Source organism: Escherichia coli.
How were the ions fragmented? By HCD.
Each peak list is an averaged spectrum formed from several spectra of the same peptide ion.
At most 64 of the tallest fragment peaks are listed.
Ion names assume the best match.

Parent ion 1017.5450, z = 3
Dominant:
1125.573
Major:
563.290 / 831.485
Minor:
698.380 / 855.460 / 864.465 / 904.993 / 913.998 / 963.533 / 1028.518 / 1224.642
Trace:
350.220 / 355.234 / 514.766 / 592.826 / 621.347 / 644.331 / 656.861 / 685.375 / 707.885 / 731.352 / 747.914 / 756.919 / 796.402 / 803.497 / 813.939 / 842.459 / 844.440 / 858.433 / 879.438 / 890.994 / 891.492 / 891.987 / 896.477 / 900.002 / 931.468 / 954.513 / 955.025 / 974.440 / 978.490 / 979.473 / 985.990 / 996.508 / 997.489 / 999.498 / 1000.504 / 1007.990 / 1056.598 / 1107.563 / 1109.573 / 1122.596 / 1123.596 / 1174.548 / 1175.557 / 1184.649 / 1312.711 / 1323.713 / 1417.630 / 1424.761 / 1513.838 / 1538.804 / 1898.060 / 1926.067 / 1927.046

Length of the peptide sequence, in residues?
Peptide length = 28 residues.

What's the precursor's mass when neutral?
Taking the proton mass 1.00728 off the m/z and then multiplying by 3 gives 3049.613 Da.

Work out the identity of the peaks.
ion	m/z
y_6	731.352
y_7	844.440
y_8	931.468
y_9	1028.518
y_9++	514.766
y_10	1125.573
y_10++	563.290
y_11	1224.642
y_12	1323.713
y_13	1424.761
y_14	1538.804
b_3	350.220
b_5	621.347
b_7	831.485
b_10	1056.598
b_11	1184.649
b_11++	592.826
b_12	1312.711
b_12++	656.861
b_14++	756.919
b_15++	813.939
b_16++	864.465
b_17++	913.998
b_18	1926.067
b_18++	963.533
y_10-H2O	1107.563
b_13-H2O++	698.380
b_14-H2O++	747.914
b_16-H2O++	855.460
b_17-H2O++	904.993
b_18-NH3++	955.025
a_7	803.497
a_18	1898.060
b_18 iso1	1927.046

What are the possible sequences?
1. LVHRDPLPGAQQTVNTVVPPSLSAH(ox)C(cam)LK [99%]

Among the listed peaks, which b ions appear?
b3, b5, b7, b10, b11, b12, b14, b15, b16, b17 and b18.

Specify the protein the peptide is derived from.
Magnesium-transporting ATPase, P-type 1 (mgtA, P0ABB8), residues 17 to 44.